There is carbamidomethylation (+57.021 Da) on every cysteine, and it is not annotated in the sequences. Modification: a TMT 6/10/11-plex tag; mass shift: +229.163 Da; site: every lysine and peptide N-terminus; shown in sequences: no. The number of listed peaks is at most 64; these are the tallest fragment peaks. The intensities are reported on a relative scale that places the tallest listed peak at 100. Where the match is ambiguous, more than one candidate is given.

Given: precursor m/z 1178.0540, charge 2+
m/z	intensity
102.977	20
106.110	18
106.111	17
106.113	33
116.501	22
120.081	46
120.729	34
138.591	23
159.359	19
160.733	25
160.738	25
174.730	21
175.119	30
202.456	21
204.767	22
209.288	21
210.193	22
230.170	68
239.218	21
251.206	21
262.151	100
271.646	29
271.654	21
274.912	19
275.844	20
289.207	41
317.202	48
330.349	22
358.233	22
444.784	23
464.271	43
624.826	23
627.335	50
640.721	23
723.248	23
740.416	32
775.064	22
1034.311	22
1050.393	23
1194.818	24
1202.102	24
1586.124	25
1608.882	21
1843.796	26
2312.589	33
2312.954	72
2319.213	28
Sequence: SFYIIEQYFGNEEEDSR (confidence 0.90)
PTMs: only the fixed ones | Calculated mass: 2354.0906 Da | Backbone bonds with an ion: 6 of 16 | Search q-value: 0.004 | Protein match: Importin subunit alpha (Kap-alpha1, O76521) | Location: 503-519 | Neutral mass: 2354.093 Da | Residues the ladder does not order: I5-D15
Identified fragments:
  175.119 y1
  262.151 y2
  317.202 b1
  464.271 b2
  627.335 b3
  740.416 b4
  289.207 a1
  120.081 imm F
  230.170 intact tag

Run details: Biological source: Drosophila melanogaster. Conditions of this sample: material: whole embryos; time: 3-5 h after egg laying (post-MZT); extract: iPOND streptavidin pull-down of EdU-labelled nascent chromatin; multiplexed conditions: EdU pulse and thymidine chase replicates. The peptides come from proteins digested with trypsin. Fragmented by HCD.